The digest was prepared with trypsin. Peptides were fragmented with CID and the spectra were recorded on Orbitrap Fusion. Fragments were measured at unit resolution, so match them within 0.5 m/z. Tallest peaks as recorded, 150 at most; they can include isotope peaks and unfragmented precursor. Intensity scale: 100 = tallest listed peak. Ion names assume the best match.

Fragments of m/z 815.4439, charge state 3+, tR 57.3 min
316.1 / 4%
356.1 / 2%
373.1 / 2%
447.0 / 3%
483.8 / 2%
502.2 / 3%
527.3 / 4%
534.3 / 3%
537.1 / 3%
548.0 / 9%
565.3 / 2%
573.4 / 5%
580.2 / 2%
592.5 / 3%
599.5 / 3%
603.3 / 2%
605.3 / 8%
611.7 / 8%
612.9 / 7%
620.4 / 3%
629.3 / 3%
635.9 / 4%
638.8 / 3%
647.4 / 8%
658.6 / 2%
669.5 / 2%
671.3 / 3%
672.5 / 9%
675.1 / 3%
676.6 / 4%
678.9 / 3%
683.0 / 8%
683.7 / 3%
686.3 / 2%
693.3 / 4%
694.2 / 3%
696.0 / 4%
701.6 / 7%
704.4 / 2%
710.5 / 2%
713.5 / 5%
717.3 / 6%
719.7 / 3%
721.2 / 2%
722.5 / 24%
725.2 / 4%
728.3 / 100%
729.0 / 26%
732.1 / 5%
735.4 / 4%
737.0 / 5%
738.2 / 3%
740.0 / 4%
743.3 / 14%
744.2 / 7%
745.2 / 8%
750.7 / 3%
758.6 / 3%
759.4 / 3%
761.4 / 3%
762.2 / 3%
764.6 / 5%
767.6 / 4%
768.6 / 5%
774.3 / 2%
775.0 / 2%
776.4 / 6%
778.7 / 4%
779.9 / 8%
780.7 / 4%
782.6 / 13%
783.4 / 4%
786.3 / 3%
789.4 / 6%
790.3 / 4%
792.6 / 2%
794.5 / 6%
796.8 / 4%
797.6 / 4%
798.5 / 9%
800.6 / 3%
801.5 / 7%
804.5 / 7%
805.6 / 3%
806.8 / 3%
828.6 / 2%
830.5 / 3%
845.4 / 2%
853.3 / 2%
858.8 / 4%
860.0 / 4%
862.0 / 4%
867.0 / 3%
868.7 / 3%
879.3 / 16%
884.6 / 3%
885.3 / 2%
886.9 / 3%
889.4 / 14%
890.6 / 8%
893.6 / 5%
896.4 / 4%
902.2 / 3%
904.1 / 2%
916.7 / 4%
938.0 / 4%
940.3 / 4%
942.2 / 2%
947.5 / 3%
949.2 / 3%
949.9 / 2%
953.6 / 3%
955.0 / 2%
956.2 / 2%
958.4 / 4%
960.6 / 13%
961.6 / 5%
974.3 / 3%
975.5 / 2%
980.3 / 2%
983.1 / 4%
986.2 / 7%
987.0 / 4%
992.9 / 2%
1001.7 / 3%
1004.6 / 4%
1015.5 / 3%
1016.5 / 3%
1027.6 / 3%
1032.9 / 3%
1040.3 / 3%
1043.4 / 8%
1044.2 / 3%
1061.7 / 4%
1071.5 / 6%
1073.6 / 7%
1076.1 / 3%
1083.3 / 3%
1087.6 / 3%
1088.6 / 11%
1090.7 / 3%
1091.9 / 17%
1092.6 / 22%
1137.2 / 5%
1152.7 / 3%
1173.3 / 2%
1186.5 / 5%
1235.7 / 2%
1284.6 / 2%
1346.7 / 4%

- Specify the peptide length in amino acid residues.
  It contains 23 residues.

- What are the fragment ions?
  534.3,y4
704.4,y6 +VA
761.4,y7 +G
889.4,y9 +AG
960.6,y10 +A
1088.6,y11 +Q
1235.7,y12 +F
1091.9,y21(2+)
728.3,y21(3+)
782.6,y22(3+) +Y
845.4,b8
743.3,b13(2+) or y7-H2O
961.6,y10+i

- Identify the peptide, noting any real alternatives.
  VYPNGKADINHFQAAGGVAFLVR
Confidence: 99%

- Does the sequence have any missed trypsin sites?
  Yes, 1; the enzyme did not cut after K6.

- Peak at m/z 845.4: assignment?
  The ion at m/z 845.4 is b8, corresponding to the first 8 residues (VYPNGKAD), charge 1+.